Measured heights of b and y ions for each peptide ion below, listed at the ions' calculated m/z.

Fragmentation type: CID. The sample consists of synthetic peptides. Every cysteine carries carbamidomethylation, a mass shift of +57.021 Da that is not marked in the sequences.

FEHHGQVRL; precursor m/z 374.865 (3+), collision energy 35
258.169   2 y4++; 276.122   5 b4++; 277.118   16 b2+; 286.679   2 y5++; 288.203   1 y2+; 304.632   3 b5++; 355.209   23 y6++; 368.662   23 b6++
387.271   6 y3+; 414.177   3 b3+; 423.738   100 y7++; 488.260   20 y8++; 496.246   3 b8++; 515.330   2 y4+; 551.236   3 b4+; 572.352   13 y5+
709.410   4 y6+

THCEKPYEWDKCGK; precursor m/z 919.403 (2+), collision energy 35
364.165   19 y3+; 399.145   13 b3+; 492.260   31 y4+; 528.187   23 b4+; 607.287   13 y5+; 616.264   1 b9++; 656.282   25 b5+; 673.777   2 b10++
737.825   5 b11++; 753.335   1 b6+; 793.366   21 y6+; 800.350   36 y12++; 817.840   7 b12++; 846.351   5 b13++; 868.880   13 y13++; 1045.441   23 b8+
1085.472   4 y8+; 1182.525   100 y9+; 1231.520   13 b9+; 1310.620   20 y10+; 1346.547   36 b10+; 1439.662   8 y11+; 1474.642   13 b11+; 1599.693   13 y12+

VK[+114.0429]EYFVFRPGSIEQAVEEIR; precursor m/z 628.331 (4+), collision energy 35
288.203   11 y2+; 323.182   16 y5++; 342.214   2 b2+; 358.701   6 y6++; 391.198   3 b5++; 417.246   22 y3+; 422.730   10 y7++; 440.732   23 b6++
471.256   1 b3+; 487.251   8 y8++; 513.277   4 b12+++; 514.266   8 b7++; 543.793   3 y9++; 546.288   100 y4+; 556.291   22 b13+++; 587.309   1 y10++
592.317   30 b8++; 598.977   48 b14+++; 615.820   5 y11++; 634.320   1 b4+; 640.843   2 b9++; 645.357   72 y5+; 655.679   35 b16+++; 664.346   2 y12++
669.354   2 b10++; 698.693   22 b17+++; 712.870   14 b11++; 716.394   33 y6+; 723.704   1 y18+++; 741.708   7 b18+++; 742.397   16 y13++; 769.412   37 b12++
779.402   22 b19+++; 781.388   9 b5+; 815.931   4 y14++; 833.933   34 b13++; 844.452   12 y7+; 865.465   2 y15++; 880.456   5 b6+; 897.962   67 b14++
933.481   38 b15++; 973.495   2 y8+; 983.015   12 b16++; 1112.058   7 b18++; 1183.626   1 b8+

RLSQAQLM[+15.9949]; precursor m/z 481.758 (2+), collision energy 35
166.053   41 y1+; 270.192   8 b2+; 279.137   88 y2+; 342.693   2 b6++; 357.224   8 b3+; 399.235   11 b7++; 407.196   18 y3+; 556.320   24 b5+
606.292   5 y5+; 684.379   96 b6+; 693.324   8 y6+; 797.463   100 b7+

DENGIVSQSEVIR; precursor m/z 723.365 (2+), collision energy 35
245.077   3 b2+; 288.203   7 y2+; 359.120   3 b3+; 387.271   7 y3+; 416.141   11 b4+; 516.314   8 y4+; 529.225   21 b5+; 601.330   16 y11++
603.346   16 y5+; 628.294   23 b6+; 665.852   4 y12++; 715.326   3 b7+; 731.405   10 y6+; 818.437   81 y7+; 843.384   7 b8+; 917.505   100 y8+
930.416   5 b9+; 1030.589   5 y9+; 1059.459   3 b10+; 1087.611   5 y10+; 1158.527   7 b11+; 1201.654   1 y11+; 1271.611   7 b12+

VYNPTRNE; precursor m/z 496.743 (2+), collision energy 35
262.103   5 y2+; 263.139   41 b2+; 308.656   2 y5++; 365.678   26 y6++; 377.182   46 b3+; 418.204   3 y3+; 423.217   2 b7++; 447.209   8 y7++
474.235   6 b4+; 519.252   2 y4+; 616.305   100 y5+; 730.348   87 y6+; 731.383   33 b6+; 845.426   2 b7+; 893.411   3 y7+

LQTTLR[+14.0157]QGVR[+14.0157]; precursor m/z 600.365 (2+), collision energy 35
189.135   31 y1+; 242.150   18 b2+; 288.203   4 y2+; 322.204   4 y5++; 343.198   6 b3+; 345.224   14 y3+; 378.746   3 y6++; 428.256   3 b7++
429.269   14 y7++; 444.245   4 b4+; 456.767   6 b8++; 473.283   35 y4+; 479.793   9 y8++; 506.301   15 b9++; 543.823   10 y9++; 557.329   7 b5+
643.400   2 y5+; 727.446   13 b6+; 756.484   1 y6+; 855.505   8 b7+; 857.532   2 y7+; 912.526   13 b8+; 958.579   5 y8+; 1011.595   100 b9+

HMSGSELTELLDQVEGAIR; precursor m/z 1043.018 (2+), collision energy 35
356.139   4 b3+; 359.240   3 y3+; 413.160   3 b4+; 416.262   34 y4+; 500.192   5 b5+; 543.250   1 b10++; 545.304   26 y5+; 557.317   1 y10++
621.838   1 y11++; 629.235   18 b6+; 644.373   24 y6+; 657.306   1 b12++; 672.362   3 y12++; 721.335   1 b13++; 728.904   3 y13++; 742.319   29 b7+
770.869   4 b14++; 772.431   100 y7+; 793.425   3 y14++; 835.391   2 b15++; 836.941   2 y15++; 843.367   21 b8+; 863.901   4 b16++; 865.452   2 y16++
887.458   72 y8+; 899.420   5 b17++; 908.968   12 y17++; 955.962   14 b18++; 972.409   43 b9+; 974.488   13 y18++; 1000.542   75 y9+; 1085.493   40 b10+
1113.626   57 y10+; 1198.577   45 b11+; 1242.669   40 y11+; 1313.604   64 b12+; 1343.717   66 y12+; 1441.663   13 b13+; 1456.801   35 y13+; 1540.731   18 b14+
1585.843   10 y14+; 1669.774   15 b15+; 1672.875   9 y15+; 1726.795   2 b16+; 1729.897   21 y16+; 1797.832   4 b17+; 1816.929   55 y17+; 1910.916   7 b18+
1947.969   4 y18+

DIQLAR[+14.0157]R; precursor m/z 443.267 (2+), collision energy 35
175.119   7 y1+; 229.118   3 b2+; 265.182   1 y4++; 329.211   5 y5++; 357.177   5 b3+; 385.753   100 y6++; 416.273   3 y3+; 470.261   2 b4+
529.357   3 y4+; 541.298   1 b5+; 711.415   8 b6+